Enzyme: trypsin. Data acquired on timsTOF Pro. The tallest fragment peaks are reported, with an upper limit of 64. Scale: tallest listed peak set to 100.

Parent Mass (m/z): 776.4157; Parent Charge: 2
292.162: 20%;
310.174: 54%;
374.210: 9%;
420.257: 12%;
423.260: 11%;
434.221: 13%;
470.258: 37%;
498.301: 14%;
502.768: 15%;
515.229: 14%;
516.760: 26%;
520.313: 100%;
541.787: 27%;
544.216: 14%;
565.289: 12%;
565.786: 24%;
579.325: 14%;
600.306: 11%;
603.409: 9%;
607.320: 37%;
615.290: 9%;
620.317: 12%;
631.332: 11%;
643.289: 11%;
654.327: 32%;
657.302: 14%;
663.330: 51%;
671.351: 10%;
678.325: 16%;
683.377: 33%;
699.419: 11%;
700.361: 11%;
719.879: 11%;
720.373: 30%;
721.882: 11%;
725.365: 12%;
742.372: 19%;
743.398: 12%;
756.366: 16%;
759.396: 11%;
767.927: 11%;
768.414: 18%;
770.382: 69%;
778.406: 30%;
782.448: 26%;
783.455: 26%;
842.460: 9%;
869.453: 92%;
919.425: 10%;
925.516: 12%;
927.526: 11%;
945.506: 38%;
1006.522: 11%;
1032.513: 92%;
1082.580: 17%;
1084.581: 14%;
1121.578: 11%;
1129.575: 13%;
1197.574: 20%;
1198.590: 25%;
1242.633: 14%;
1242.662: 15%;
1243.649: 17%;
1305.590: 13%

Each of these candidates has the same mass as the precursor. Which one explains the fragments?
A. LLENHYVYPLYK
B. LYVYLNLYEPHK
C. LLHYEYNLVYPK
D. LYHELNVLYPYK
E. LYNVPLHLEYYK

(A)

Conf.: 0.99
Interpreted peaks: 310.174 (y2 +YK), 423.260 (y3 +L), 520.313 (y4 +P), 683.377 (y5 +Y), 782.448 (y6 +V), 945.506 (y7 +Y), 541.787 (y8²⁺ +H), 663.330 (y10²⁺ +EN), 719.879 (y11²⁺ +L), 470.258 (b4), 607.320 (b5 +H), 770.382 (b6 +Y), 869.453 (b7 +V), 1032.513 (b8 +Y), 516.760 (b8²⁺), 1129.575 (b9 +P), 565.289 (b9²⁺), 1242.662 (b10 +L), 654.327 (y10-H2O²⁺), 579.325 (a5), 374.210 (int(YPL)), 544.216 (int(ENHY)), 783.455 (y6 iso1)